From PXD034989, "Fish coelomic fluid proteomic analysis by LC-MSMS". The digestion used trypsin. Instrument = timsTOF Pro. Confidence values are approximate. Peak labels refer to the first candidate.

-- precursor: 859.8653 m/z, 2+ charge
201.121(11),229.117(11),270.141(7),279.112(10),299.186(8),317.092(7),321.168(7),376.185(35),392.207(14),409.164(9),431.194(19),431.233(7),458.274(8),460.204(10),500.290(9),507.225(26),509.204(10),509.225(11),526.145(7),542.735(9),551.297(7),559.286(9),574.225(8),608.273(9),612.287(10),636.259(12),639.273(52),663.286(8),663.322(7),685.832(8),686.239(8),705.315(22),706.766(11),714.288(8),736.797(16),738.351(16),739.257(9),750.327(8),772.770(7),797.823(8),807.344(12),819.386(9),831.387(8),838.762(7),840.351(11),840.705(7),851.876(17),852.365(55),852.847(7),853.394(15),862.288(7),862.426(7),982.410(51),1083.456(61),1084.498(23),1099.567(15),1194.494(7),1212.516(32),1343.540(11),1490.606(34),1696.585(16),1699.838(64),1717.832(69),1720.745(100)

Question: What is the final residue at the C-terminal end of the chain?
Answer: It is lysine (K).

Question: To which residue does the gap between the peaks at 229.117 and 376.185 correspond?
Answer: A gap of 147.068 fits phenylalanine (F), residue mass 147.068.

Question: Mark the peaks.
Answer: [(392.207, "y4"), (639.273, "y6 +C[+57.0215]S"), (982.410, "y9 +EDV"), (1083.456, "y10 +T"), (1343.540, "y12 +ME"), (1490.606, "y13 +F"), (229.117, "b2 +VE"), (376.185, "b3 +F"), (507.225, "b4 +M"), (1194.494, "y11-H2O"), (736.797, "y13-H2O^2+"), (201.121, "a2"), (509.204, "int FMET")]

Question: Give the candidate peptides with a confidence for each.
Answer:
- VEFMETEDVC[+57.0215]SSASK	near certain

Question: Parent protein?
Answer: Complement C3-like (LOC113097363, A0A6P6PBH0, Carassius auratus), residues 853 to 867 (other genes whose proteins hold it: 20).

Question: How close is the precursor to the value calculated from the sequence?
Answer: Theoretical m/z 859.8660; mass error -0.8 ppm.

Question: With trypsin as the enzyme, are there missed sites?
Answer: The peptide contains none.

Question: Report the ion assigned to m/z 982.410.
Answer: m/z 982.410 is assigned as y9, that is, the last 9 residues (EDVCSSASK), charge 1+.